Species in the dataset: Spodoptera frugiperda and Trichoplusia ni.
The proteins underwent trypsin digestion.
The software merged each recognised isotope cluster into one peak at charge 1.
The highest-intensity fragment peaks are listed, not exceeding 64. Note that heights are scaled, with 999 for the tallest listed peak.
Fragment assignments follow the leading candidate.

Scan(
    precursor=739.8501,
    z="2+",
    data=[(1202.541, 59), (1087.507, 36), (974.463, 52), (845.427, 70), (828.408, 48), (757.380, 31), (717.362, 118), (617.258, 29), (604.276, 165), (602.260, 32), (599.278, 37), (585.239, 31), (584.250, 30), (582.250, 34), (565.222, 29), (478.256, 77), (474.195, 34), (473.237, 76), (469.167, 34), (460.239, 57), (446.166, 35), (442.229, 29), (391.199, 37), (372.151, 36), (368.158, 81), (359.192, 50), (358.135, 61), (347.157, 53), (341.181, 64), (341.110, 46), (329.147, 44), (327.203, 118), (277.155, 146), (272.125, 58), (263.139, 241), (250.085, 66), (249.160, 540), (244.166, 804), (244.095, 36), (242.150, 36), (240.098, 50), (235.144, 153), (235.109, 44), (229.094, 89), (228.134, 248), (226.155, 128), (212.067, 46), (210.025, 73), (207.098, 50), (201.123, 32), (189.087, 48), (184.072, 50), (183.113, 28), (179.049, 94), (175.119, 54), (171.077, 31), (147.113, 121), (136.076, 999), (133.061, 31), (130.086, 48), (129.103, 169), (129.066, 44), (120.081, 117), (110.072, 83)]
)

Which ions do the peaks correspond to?
y1 +K 147.113, y2 +P 244.166, y3 +D 359.192, y4 +N 473.237, y5 +M 604.276, y6 +L 717.362, y7 +Q 845.427, y8 +E 974.463, y10 +NN 1202.541, b2 +YL 277.155, b3 +N 391.199, y1-H2O 129.103, y1-NH3 130.086, y2-H2O 226.155, y3-H2O 341.181, b5-NH3 617.258, a2 249.160, internal LN 228.134, internal NN 229.094, internal QL 242.150, internal NE 244.095, internal NNE 358.135, internal NEQ 372.151, imm(Y) 136.076

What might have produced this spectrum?
YLNNEQLMNDPK
Conf.: high
Alternative assignments: none